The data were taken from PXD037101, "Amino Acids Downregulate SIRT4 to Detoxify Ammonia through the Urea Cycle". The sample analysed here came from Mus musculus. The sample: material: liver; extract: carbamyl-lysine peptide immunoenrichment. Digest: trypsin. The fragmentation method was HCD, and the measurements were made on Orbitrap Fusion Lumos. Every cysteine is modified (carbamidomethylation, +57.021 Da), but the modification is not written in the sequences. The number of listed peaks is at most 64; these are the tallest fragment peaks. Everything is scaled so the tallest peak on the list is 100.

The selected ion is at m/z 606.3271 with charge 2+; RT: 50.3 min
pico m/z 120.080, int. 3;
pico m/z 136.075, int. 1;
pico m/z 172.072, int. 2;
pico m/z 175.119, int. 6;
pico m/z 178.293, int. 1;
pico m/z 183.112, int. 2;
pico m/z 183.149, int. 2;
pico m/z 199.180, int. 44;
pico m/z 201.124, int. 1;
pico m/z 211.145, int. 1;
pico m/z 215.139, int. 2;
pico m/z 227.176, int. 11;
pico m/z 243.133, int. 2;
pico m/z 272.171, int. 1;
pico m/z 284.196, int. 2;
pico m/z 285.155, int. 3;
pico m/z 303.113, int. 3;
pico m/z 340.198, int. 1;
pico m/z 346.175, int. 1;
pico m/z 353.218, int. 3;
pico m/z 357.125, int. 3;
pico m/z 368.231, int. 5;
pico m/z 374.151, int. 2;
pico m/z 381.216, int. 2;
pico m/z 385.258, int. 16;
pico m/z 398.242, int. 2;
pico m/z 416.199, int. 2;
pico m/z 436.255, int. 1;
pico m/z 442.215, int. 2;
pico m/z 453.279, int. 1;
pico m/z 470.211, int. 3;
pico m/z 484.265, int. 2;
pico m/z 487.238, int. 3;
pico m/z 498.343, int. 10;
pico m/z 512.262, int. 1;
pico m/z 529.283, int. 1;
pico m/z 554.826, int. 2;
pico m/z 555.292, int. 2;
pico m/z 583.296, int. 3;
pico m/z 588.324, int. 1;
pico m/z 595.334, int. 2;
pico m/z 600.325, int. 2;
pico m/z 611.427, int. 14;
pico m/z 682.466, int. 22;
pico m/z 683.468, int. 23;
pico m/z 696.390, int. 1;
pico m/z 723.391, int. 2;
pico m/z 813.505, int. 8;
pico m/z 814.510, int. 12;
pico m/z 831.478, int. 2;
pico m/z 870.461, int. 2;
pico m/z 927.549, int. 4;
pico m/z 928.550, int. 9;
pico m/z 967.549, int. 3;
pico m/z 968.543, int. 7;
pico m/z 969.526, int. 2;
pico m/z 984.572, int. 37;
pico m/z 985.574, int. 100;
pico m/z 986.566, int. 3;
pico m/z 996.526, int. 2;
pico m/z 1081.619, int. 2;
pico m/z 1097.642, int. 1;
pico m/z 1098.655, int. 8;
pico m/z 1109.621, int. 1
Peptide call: LEVFQVSHPR
Est. probability: 0.60
Not ruled out: something else (prob. 0.40)
Fragment matches: 175.119 y1, 120.080 immonium F, 243.133 b2, 870.461 y7, 969.526 y8, 723.391 y6, 595.334 y5, 215.139 a2, 272.171 y2